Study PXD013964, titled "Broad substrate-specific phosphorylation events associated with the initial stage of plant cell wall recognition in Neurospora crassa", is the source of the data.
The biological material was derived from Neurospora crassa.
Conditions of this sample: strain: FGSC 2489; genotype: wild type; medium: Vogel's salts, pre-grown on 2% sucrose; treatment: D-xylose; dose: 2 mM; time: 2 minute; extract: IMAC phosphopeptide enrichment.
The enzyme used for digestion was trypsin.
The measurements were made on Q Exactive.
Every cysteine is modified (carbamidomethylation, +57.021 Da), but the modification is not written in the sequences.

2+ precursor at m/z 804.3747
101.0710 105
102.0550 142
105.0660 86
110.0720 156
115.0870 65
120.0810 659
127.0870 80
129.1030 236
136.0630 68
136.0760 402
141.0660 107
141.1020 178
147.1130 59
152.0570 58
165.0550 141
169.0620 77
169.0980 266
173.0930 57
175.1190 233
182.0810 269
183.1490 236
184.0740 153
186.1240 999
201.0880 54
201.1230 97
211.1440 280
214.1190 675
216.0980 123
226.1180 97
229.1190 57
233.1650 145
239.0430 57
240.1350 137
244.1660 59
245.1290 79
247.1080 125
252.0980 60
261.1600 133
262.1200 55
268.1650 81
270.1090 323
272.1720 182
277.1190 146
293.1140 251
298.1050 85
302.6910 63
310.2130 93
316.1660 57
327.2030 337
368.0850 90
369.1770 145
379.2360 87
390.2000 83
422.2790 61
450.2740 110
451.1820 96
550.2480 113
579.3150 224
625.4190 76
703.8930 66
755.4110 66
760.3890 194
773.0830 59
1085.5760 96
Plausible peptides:
1) NVLFEFPLVS[+79.9663]AEY (prob. 99%)
Mods: phosphorylation on S10 | Molecular formula: C74H107N14O24P | Precursor mass error: +1.8 ppm | Protein match: Small ribosomal subunit protein eS7 (crp-15, O43105) | Residues the ladder does not order: N1-V2, F4-E12
Annotation: 102.0550: Imm-E; 120.0810: Imm-F; 136.0760: Imm-Y; 182.0810: y1; 186.1240: a2; 214.1190: b2; 293.1140: y2-H2O; 310.2130: int(PLV); 327.2030: b3; 368.0850: int(S[+79.9663]AE); 390.2000: int(LFE); 451.1820: y4-H3PO4; 550.2480: y5-H3PO4; 760.3890: y7-H3PO4